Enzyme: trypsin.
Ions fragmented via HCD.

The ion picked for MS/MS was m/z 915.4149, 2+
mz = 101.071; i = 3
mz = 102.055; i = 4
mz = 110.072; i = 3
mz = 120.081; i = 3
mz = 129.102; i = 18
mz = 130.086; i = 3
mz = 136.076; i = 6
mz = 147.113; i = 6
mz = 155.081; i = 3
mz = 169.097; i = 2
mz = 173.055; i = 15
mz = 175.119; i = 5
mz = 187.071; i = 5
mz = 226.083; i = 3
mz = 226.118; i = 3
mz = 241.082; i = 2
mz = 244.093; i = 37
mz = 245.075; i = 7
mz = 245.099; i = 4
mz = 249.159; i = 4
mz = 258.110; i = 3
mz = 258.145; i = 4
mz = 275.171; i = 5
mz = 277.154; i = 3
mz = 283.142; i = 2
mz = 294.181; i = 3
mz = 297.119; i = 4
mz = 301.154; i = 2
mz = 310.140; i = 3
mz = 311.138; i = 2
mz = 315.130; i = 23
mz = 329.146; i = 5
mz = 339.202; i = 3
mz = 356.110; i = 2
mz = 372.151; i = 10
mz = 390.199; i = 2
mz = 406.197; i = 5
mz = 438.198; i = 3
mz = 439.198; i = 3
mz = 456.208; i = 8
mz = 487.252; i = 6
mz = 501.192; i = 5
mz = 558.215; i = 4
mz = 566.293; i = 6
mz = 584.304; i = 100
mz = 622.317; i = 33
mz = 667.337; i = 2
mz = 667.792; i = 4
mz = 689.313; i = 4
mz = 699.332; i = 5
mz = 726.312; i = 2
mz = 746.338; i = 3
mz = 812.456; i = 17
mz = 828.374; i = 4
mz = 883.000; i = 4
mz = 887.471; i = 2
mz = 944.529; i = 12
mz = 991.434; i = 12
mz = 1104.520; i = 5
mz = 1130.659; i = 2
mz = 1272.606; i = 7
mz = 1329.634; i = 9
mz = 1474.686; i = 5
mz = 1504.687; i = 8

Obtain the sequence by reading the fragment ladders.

Precursor m/z 915.4149, charge 2+, neutral mass 1828.815 Da.

y-ion series, C-terminus onward, starting at 19.018 (water plus a proton):
y1 147.113: +128.095 = K
y2 275.171: +128.058 = Q
y3 390.199: +115.028 = D
y4 487.252: +97.053 = P
y5 584.304: +97.052 = P
y6 699.332: +115.028 = D
y7 828.374: +129.042 = E
y8 991.434: +163.060 = Y
y9 1104.520: +113.086 = L/I
y11 1272.606: +168.086 = possibly A + P (order not shown)
y12 1329.634: +57.028 = G
MH+ exceeds the last y ion by 500.19, corresponding to an open gap

The b series goes from the N-terminus, and its starting value is a proton (1.007):
b? 173.055: +172.048 = possibly D + G (order not shown)
b? 244.093: +71.038 = A
b? 315.130: +71.037 = A
b? 372.151: +57.021 = G
b? 501.192: +129.041 = E
b? 558.215: +57.023 = G
b? 726.312: +168.097 = possibly A + P (order not shown)

From these steps alone: [172.048]AAGEG[168.097]LYEDPPDQK. Mass does not tell L from I, so L stands for either.

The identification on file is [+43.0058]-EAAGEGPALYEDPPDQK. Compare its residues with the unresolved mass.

172.048: [+43.0058]-E, 172.048 by calculation
168.097: PA, 168.090 by calculation
Peptide mass: 1828.812 Da (calculated).

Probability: 99%
Peak identities:
101.071	imm. Q
102.055	imm. E
129.102	y1-18
130.086	y1-17
136.076	imm. Y
147.113	y1
155.081	GP internal
169.097	PA internal
173.055	b1
187.071	GE internal
226.083	b2-18
226.118	GPA internal
244.093	b2
245.075	ED internal
249.159	LY-28 internal
258.110	AGE internal
258.145	y2-17
275.171	y2
277.154	LY internal
297.119	b3-18
310.140	DPP internal
315.130	b3
329.146	AAGE internal
339.202	GPAL internal
372.151	b4
390.199	y3
406.197	LYE internal
438.198	PPDQ internal
487.252	y4
501.192	b5
558.215	b6
566.293	y5-18
584.304	y5
689.313	PALYED internal
699.332	y6
726.312	b8
828.374	y7
991.434	y8
1104.520	y9
1272.606	y11
1329.634	y12